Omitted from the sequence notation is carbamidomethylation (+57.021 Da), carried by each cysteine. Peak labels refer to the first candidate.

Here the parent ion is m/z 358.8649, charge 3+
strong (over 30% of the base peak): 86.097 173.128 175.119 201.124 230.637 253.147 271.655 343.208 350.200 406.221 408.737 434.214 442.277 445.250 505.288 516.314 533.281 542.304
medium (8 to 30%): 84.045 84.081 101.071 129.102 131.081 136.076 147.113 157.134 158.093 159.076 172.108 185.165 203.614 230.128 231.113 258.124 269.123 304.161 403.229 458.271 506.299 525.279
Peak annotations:
* 136.08 = imm. Y
* 158.09 = y1-NH3
* 175.12 = y1
* 269.12 = PGN internal
* 271.66 = y5^2
* 406.22 = a4
* 434.21 = b4
* 445.25 = y4
* 505.29 = a5
* 525.28 = y5-NH3
* 533.28 = b5
* 542.30 = y5
Interpretation: GRGYVPGNVR, 0.90
Elemental formula: C46H75N17O13; Theoretical neutral mass: 1073.5730 Da; Error: -0.1 ppm; Neutral mass: 1073.573 Da

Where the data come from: Sample organism: Burkholderia sp. H5.7(2011). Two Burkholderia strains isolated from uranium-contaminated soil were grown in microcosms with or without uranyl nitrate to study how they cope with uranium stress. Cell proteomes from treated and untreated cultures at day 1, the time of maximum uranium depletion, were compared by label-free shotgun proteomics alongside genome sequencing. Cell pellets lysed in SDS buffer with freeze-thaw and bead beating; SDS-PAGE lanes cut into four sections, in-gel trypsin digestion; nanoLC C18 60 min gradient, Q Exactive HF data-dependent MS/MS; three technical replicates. Experimental condition: strain: SRS-46; genome: SAMN08567954; material: cells; treatment: uranyl nitrate; dose: 1000 µM uranium; time: 1 day; medium: 4 M medium with 0.04% yeast extract. Peptides were generated by digestion with trypsin.